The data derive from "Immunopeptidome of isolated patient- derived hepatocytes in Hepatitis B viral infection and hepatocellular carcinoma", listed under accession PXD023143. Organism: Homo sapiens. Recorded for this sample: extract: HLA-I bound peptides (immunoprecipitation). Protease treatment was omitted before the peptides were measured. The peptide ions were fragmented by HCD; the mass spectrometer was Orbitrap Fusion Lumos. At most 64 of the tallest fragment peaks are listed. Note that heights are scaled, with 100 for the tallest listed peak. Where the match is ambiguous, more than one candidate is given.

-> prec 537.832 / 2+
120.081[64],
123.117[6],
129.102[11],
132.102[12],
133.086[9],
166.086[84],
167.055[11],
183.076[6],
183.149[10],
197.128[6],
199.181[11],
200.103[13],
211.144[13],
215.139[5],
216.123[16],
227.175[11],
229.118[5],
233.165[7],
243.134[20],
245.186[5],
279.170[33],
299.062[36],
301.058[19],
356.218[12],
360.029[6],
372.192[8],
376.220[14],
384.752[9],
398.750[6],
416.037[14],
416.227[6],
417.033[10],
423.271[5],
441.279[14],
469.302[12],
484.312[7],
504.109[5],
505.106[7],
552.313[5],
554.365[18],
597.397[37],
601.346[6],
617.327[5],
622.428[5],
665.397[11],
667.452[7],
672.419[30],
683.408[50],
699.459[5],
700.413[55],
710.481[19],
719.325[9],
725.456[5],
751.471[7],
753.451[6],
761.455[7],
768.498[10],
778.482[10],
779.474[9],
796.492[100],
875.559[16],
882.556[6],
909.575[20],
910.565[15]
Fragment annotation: 166.086 = y1; 279.170 = y2; 875.559 = y7; 200.103 = b2; 441.279 = b4; 554.365 = b5; 683.408 = b6; 796.492 = b7; 398.750 = b7^2; 909.575 = b8; 183.076 = b2-NH3; 423.271 = b4-H2O; 665.397 = b6-H2O; 778.482 = b7-H2O; 768.498 = a7; 199.181 = internal LL-CO; 215.139 = internal LE-CO; 227.175 = internal LL; 243.134 = internal LE; 356.218 = internal LLE; 469.302 = internal LLEL; 484.312 = internal KLLE; 120.081 = imm F
Sequence: AQKLLELLF
Match confidence: high, 99%
Lower-ranked matches: nothing close
Modified residues: none; Elemental formula: C52H87N11O13; Calculated monoisotopic mass: 1073.6485 Da; Cleavages seen: 6 of 8; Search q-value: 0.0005; From protein: Transmembrane protein 53 (TMEM53, Q6P2H8); Species: Homo sapiens; Measured neutral mass: 1073.649 Da; Order not fixed by the main ion series: A1-Q2, K3-L4